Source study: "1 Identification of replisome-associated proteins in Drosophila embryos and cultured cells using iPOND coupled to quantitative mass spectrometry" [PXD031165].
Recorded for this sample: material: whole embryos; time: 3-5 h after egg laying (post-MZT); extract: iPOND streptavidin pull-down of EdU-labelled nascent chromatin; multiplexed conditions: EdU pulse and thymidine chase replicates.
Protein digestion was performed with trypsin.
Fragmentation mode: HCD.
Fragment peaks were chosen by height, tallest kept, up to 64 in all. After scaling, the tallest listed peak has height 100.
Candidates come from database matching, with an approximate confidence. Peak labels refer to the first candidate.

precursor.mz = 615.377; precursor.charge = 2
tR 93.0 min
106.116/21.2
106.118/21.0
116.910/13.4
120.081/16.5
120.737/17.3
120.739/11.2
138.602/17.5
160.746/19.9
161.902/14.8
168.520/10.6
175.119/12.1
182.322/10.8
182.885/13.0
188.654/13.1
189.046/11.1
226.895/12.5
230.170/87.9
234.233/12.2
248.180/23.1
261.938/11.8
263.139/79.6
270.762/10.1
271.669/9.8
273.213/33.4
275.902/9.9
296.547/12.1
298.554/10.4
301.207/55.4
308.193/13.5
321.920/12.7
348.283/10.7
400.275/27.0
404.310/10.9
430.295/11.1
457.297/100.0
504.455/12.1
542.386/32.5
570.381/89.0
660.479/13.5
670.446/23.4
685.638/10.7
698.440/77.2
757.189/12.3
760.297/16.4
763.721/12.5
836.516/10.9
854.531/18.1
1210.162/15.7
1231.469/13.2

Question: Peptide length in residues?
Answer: 10 residues long.

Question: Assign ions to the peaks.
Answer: [(263.139, "y2 +PF"), (301.207, "b1 +[TMT6plex]-A"), (400.275, "b2 +V"), (457.297, "b3 +G"), (570.381, "b4 +L"), (698.440, "b5 +Q"), (854.531, "b7 +VG"), (836.516, "b7-18"), (273.213, "a1"), (542.386, "a4"), (670.446, "a5"), (120.081, "immonium F"), (230.170, "intact tag")]

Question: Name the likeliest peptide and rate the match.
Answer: [TMT6plex]-AVGLQVGIPF [99%]

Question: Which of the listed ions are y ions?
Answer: y2.